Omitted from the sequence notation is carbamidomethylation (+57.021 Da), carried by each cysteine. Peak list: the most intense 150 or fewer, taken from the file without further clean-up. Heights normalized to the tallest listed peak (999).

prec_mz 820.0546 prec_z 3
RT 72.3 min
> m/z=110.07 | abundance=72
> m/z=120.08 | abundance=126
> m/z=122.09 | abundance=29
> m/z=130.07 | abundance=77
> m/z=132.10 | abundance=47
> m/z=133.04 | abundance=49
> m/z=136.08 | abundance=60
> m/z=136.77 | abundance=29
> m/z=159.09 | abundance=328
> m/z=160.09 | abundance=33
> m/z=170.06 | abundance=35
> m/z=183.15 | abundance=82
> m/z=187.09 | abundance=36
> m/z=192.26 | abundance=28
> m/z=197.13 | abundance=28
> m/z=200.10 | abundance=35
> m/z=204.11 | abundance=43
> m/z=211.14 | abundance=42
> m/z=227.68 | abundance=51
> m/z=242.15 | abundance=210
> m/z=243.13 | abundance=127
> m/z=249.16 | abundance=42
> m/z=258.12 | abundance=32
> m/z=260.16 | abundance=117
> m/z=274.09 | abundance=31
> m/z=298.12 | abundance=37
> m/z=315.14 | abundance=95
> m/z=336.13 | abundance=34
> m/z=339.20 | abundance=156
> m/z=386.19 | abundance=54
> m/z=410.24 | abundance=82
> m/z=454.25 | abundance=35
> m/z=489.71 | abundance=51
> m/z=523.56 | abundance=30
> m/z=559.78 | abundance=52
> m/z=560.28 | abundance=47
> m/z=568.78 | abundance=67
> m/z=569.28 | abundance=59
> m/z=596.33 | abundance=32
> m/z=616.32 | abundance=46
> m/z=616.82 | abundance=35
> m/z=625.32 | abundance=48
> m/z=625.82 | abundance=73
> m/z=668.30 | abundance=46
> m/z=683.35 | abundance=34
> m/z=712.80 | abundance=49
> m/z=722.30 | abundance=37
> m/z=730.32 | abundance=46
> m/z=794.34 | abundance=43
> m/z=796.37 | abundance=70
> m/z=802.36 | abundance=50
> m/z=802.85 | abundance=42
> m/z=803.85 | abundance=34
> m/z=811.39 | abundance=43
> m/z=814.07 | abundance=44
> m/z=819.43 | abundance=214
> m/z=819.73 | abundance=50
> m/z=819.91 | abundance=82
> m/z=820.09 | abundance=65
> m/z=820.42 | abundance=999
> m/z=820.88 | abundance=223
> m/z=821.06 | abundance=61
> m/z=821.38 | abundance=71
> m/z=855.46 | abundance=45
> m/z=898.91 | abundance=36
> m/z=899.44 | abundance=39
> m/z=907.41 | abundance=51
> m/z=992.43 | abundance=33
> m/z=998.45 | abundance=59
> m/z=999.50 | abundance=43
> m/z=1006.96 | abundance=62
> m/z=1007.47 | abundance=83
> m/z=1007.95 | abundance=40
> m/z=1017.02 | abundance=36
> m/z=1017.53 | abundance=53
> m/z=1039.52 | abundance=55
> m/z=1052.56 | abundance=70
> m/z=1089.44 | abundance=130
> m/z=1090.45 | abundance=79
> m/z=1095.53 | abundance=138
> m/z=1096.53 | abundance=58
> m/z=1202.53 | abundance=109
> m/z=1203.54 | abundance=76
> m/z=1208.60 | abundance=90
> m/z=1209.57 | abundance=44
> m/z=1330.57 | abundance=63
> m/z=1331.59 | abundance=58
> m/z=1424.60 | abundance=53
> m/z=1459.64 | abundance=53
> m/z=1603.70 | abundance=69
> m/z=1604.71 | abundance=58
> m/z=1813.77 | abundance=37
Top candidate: YLCGAHSDGQLQEGSPIQAWQL
Conf.: fairly confident
Modified residues: only the fixed ones; Elemental formula: C107H160N30O35S; Intensity explained: 36%; Species: Homo sapiens; Observed mass: 2457.142 Da; Specificity: one end was not made by the enzyme; Order taken from the database: Y1-Q10, G14-S15, P16-I17, Q18-A19
Matched peaks:
imm H 110.07
y(1) 132.10
imm C(cam) 133.04
imm Y 136.08
imm W 159.09
imm W iso1 160.09
y(2)-H2O 242.15
y(2)-NH3 243.13
a(2) 249.16
y(2) 260.16
int(PIQ) 339.20
int(PIQA) 410.24
b(13)^2+ 730.32
b(15)^2+ 802.36
b(15)^2+ iso1 802.85
y(7) 855.46
b(17)-NH3^2+ 898.91
b(17)^2+ 907.41
b(19)-NH3^2+ 998.45
b(19)^2+ 1006.96
b(19)^2+ iso1 1007.47
b(10) 1089.44
b(10) iso1 1090.45
b(11) 1202.53
b(11) iso1 1203.54
b(12) 1330.57
b(12) iso1 1331.59
b(13) 1459.64
b(15) 1603.70
b(15) iso1 1604.71

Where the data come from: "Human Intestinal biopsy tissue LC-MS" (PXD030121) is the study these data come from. Source organism: Homo sapiens. The protein sample was treated with trypsin for digestion. Spectra were recorded on Orbitrap Exploris 480 using HCD fragmentation.